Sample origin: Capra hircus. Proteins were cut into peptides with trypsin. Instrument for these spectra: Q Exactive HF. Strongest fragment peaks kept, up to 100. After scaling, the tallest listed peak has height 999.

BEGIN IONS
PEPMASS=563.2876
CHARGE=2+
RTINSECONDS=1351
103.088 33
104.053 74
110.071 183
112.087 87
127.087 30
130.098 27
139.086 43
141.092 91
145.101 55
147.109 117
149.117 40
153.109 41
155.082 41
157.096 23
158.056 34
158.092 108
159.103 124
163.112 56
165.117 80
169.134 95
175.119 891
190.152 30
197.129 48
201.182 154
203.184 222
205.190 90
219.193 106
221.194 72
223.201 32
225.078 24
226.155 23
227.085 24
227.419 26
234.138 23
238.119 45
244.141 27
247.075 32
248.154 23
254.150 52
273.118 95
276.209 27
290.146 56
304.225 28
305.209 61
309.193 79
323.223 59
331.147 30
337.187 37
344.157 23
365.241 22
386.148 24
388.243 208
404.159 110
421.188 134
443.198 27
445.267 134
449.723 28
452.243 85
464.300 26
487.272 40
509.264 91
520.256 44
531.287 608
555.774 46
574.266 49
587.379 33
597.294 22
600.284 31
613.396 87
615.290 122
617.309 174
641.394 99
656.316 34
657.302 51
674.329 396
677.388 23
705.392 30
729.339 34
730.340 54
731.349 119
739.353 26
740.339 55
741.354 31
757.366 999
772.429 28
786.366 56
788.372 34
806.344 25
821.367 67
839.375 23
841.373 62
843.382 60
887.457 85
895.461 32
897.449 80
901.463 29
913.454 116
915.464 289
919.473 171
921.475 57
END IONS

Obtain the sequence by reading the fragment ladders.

The precursor is at m/z 563.2876, its charge is 2+, and its neutral mass is 1124.561 Da.

y series, C-terminal end first, starting from the mass of water plus a proton (19.018):
y1 175.119: +156.101 = R
y2 290.146: +115.027 = D
y3 421.188: +131.042 = M
y4 520.256: +99.068 = V
y5 617.309: +97.053 = P
y6 674.329: +57.020 = G
MH+ exceeds the last y ion by 451.24, corresponding to M(+15.99) with the terminal +304.21

The matched sequence, (itraq8)-M(ox)GPVMDR, has a theoretical mass of 1124.563 Da.

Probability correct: 99%
Ions assigned: 104.053 is Imm-M; 112.087 is Imm-R-NH3; 158.092 is y1-NH3; 175.119 is y1; 254.150 is GPV internal; 273.118 is y2-NH3; 290.146 is y2; 404.159 is y3-NH3; 421.188 is y3; 443.198 is PVMD internal; 520.256 is y4; 531.287 is precursor-CH4SO++; 600.284 is y5-NH3; 617.309 is y5; 641.394 is b4-CH4SO; 656.316 is y6-H2O; 657.302 is y6-NH3; 674.329 is y6; 705.392 is b4; 772.429 is b5-CH4SO; 887.457 is b6-CH4SO